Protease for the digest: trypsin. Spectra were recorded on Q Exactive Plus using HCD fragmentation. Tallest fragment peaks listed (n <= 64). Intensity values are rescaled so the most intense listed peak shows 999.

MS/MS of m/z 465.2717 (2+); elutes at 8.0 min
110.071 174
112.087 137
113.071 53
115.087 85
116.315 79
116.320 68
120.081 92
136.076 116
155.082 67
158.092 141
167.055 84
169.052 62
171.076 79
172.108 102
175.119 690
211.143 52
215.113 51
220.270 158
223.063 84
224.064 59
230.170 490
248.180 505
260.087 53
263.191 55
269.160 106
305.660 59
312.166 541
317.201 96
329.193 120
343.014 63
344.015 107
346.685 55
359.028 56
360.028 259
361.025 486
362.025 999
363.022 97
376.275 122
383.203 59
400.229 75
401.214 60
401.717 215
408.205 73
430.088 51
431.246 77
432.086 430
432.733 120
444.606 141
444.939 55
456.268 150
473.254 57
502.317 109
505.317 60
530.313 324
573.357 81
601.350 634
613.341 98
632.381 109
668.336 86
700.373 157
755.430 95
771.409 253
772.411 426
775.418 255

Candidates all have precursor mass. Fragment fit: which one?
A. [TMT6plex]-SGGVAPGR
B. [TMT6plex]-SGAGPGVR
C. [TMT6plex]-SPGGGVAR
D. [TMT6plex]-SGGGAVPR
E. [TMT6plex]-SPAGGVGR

The answer is A, [TMT6plex]-SGGVAPGR.

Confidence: 99%
Interpreted peaks: y1 (175.119), y3 (329.193), y4 (400.229), y7 (613.341), b1 (317.201), b3 (431.246), b4 (530.313), b5 (601.350), b7 (755.430), y1-NH3 (158.092), y2-NH3 (215.113), y3-NH3 (312.166), y4-NH3 (383.203), a4 (502.317), a5 (573.357), parent-H2O++ (456.268), R-NH3 immonium (112.087), intact tag (230.170)